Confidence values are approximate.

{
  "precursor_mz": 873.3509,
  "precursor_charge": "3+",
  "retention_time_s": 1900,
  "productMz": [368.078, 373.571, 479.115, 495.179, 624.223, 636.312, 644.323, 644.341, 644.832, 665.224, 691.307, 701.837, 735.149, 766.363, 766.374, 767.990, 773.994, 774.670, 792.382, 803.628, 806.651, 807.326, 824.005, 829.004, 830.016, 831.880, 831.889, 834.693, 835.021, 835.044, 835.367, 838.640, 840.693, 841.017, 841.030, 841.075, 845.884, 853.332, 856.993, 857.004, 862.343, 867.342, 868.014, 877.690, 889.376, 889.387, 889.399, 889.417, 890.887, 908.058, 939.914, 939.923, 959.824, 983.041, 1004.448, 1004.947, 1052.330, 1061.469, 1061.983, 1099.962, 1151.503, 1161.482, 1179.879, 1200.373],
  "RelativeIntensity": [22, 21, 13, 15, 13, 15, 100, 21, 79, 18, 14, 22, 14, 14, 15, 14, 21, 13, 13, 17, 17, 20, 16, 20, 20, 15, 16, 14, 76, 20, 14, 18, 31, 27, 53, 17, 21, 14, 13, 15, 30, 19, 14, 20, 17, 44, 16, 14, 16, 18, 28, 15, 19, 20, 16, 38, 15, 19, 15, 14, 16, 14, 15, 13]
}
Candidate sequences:
1. EAS(ph)ENETDMEDPREIQTDSWR | 90%
Modified residues: phosphorylation on S3 | Mass error: +1.3 ppm | Matched intensity: 28% | Bond coverage: 10 of 20 | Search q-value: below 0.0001 | Protein match: Nesprin-2 (SYNE2, Q8WXH0) | Position in protein: 6359-6379 | Protein's organism: Homo sapiens
What each peak is:
- 368.078: b(3)
- 479.115: b(4)-18
- 644.323: y(10)^2
- 701.837: y(11)^2
- 766.363: y(12)^2
- 806.651: y(19)^3
- 831.880: y(13)^2
- 840.693: precursor-98^3
- 841.030: precursor-98^3+i
- 867.342: precursor-18^3
- 889.399: y(14)^2
- 939.914: y(15)^2
- 1004.448: y(16)^2
- 1061.469: y(17)^2

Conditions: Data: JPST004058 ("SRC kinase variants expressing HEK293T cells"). Sample from Homo sapiens. Sample conditions: strain: HEK293T; material: cell lysate; extract: TiO2 phosphopeptide enrichment; genotype: GFP only (control). Enzyme: trypsin.